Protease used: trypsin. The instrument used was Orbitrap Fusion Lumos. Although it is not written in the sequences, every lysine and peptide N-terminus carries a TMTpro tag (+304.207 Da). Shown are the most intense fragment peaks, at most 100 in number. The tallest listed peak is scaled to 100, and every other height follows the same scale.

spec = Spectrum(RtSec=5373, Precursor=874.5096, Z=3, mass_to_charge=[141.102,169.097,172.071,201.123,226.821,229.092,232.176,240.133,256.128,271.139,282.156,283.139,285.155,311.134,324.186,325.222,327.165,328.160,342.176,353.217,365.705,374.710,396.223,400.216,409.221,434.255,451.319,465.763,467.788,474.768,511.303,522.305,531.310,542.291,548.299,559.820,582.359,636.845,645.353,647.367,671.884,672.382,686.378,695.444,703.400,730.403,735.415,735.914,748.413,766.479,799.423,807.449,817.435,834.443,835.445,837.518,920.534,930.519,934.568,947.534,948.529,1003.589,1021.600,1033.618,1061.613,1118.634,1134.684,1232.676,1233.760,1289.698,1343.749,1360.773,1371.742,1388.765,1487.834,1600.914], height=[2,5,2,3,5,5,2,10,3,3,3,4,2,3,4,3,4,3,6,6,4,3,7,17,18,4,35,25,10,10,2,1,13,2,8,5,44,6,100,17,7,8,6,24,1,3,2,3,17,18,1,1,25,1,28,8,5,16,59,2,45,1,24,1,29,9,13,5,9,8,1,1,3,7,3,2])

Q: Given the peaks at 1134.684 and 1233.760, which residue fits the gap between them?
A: Gap of 99.076 observed, consistent with residue mass 99.068 for valine (V).

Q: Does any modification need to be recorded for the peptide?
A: The answer is no.

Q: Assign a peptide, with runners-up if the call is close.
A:
- ENVTSIIGNGVVLSPAALMK | 0.99

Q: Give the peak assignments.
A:
* 141.10 = int PA-CO
* 169.10 = int PA
* 172.07 = int GN
* 201.12 = int VT
* 229.09 = int GNG
* 240.13 = int PAA
* 256.13 = int SPA
* 271.14 = int NGV
* 285.16 = int IGN
* 327.17 = int SPAA
* 328.16 = int GNGV
* 342.18 = int IGNG
* 353.22 = int PAAL
* 434.26 = b1
* 451.32 = y1
* 467.79 = y6²⁺
* 511.30 = y7²⁺
* 548.30 = b2
* 582.36 = y2
* 647.37 = b3
* 695.44 = y3
* 730.40 = b4-H2O
* 748.41 = b4
* 766.48 = y4
* 807.45 = a5
* 817.44 = b5-H2O
* 835.45 = b5
* 837.52 = y5
* 920.53 = a6
* 930.52 = b6-H2O
* 934.57 = y6
* 948.53 = b6
* 1003.59 = y7-H2O
* 1021.60 = y7
* 1033.62 = a7
* 1061.61 = b7
* 1118.63 = b8
* 1134.68 = y8
* 1232.68 = b9
* 1233.76 = y9
* 1289.70 = b10
* 1360.77 = a11
* 1371.74 = b11-NH3
* 1388.77 = b11
* 1487.83 = b12
* 1600.91 = b13

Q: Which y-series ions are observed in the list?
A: y1, y2, y3, y4, y5, y6, y7, y8 and y9.

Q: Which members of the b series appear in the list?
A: b1, b2, b3, b4, b5, b6, b7, b8, b9, b10, b11, b12 and b13.

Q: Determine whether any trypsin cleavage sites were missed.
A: None.

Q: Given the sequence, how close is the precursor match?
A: The error is -1.9 ppm, given a calculated m/z of 874.5112.